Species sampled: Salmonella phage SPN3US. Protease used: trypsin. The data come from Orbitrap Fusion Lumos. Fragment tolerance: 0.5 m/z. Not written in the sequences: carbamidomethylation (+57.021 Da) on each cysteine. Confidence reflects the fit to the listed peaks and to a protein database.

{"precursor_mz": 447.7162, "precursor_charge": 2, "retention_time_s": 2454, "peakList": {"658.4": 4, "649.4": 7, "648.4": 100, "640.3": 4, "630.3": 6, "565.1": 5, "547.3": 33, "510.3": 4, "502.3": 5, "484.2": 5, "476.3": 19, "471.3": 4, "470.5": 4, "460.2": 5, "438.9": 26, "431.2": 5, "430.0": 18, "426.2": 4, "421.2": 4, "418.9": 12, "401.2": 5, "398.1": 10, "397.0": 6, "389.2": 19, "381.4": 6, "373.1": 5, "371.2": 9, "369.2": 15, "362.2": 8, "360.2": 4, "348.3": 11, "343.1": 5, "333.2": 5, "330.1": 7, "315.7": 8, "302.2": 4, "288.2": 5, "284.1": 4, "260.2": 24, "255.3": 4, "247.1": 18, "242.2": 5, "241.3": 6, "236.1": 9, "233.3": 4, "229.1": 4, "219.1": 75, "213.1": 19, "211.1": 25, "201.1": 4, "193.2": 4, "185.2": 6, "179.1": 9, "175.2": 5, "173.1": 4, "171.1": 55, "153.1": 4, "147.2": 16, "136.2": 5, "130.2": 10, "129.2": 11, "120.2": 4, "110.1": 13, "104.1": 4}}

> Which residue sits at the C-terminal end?
The residue is lysine (K).

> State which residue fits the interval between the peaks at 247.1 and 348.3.
Between the peaks lies a gap of 101.2, matching threonine (T), for which the residue mass is 101.0.

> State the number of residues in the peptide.
The peptide is 8 residues long.

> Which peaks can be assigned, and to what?
104.1 -> M immonium, 129.2 -> y1-H2O, 147.2 -> y1, 219.1 -> a2, 229.1 -> b2-H2O, 247.1 -> b2, 260.2 -> y2, 330.1 -> b3-H2O, 348.3 -> b3, 371.2 -> y3-H2O, 389.2 -> y3, 401.2 -> b4-H2O, 438.9 -> p-H2O^2, 476.3 -> y4, 547.3 -> y5, 648.4 -> y6, 649.4 -> y6+i

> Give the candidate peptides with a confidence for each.
DMTASELK
Confidence: confident, 99%
Lower-ranked matches: none found

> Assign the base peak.
The signal at m/z 648.4 is annotated y6: the last 6 residues (TASELK), charge 1+.